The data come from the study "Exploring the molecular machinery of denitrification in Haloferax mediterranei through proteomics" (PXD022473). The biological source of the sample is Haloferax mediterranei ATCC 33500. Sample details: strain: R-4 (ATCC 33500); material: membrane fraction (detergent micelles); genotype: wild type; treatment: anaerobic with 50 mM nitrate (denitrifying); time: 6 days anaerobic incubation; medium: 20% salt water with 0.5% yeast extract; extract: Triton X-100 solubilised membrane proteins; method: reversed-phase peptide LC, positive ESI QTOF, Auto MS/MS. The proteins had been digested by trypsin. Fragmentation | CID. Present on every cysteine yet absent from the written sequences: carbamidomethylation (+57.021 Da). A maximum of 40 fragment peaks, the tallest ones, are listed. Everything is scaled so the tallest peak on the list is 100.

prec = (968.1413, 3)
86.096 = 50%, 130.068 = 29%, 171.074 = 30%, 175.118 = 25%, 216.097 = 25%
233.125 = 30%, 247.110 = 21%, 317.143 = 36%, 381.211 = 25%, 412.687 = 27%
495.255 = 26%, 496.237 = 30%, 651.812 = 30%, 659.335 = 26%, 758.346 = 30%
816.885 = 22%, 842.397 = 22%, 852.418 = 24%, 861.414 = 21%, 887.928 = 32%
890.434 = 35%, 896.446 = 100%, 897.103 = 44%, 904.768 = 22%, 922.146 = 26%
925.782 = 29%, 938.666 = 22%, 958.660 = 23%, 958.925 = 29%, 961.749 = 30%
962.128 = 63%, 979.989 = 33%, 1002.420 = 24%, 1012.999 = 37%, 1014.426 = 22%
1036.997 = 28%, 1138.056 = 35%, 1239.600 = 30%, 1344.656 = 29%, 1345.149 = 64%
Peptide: QSPLSDTTNLAAAVTNTDLFDHVNAMR
Confidence in the match: 0.90
Error: +3.2 ppm
Share of listed intensity explained: 37%
Bond coverage: 9 of 26
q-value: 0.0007
Taxon: Haloferax mediterranei
Observed mass: 2901.402 Da
Peaks accounted for: 175.118 [y1] | 842.397 [y7] | 816.885 [y14^2] | 852.418 [y15^2] | 887.928 [y16^2] | 979.989 [y18^2] | 1036.997 [y19^2] | 1138.056 [y21^2] | 216.097 [b2] | 758.346 [y13-H2O^2] | 495.255 [b5-H2O] | 496.237 [b5-NH3] | 962.128 [precursor-H2O^3] | 317.143 [TTN internal] | 86.096 [imm(L/I)]